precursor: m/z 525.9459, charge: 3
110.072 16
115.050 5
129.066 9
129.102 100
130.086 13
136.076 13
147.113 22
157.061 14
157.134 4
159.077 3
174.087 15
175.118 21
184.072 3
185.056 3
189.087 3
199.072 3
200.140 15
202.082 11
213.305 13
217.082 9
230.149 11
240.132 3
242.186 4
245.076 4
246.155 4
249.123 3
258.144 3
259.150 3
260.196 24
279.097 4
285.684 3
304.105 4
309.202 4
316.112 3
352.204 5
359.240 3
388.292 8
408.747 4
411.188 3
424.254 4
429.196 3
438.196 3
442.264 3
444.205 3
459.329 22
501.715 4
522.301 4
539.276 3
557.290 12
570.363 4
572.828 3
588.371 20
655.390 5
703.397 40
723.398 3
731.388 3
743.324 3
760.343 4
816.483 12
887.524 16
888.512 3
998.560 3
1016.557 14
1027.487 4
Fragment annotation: y1 +K (147.11); y2 +L (260.20); y3 +K (388.29); y4 +A (459.33); y5 +E (588.37); y6 +D (703.40); y6(2+) (352.20); y7 +L (816.48); y7(2+) (408.75); y8 +A (887.52); y9 +E (1016.56); y10(2+) +K (572.83); y13(2+) +SET (731.39); b2 +NS (202.08); b7 (760.34); y1-18 (129.10); y1-17 (130.09); y2-18 (242.19); y5-18 (570.36); y5-18(2+) (285.68); y9-18 (998.56); b2-18 (184.07); b2-17 (185.06); b7-17 (743.32); a2 (174.09); internal SE-28 (189.09); internal SE-18 (199.07); internal AK (200.14); internal SE (217.08); internal TK (230.15); internal KE-18 (240.13); internal DE (245.08); internal KE (258.14); internal DEA (316.11); internal EALD (429.20); internal KEAL (442.26)
Proposed sequence: NSETKEALDEAKLK
Estimated confidence: firm, 99%
Mods: none
Chemical formula: C66H114N18O26
Error: +0.4 ppm
Share of listed intensity explained: 71%
Backbone bonds with an ion: 12 of 13
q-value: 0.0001
From protein: Uncharacterized protein (DPMN_140680, A0A9D4JJ83)
Protein positions: 70-83
Taxon: Dreissena polymorpha
Measured neutral mass: 1574.816 Da
Stretches of unproven order: E3-T4

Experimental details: The sample material stems from Dreissena polymorpha. The enzyme used for digestion was trypsin. Spectra were acquired on Q Exactive HF.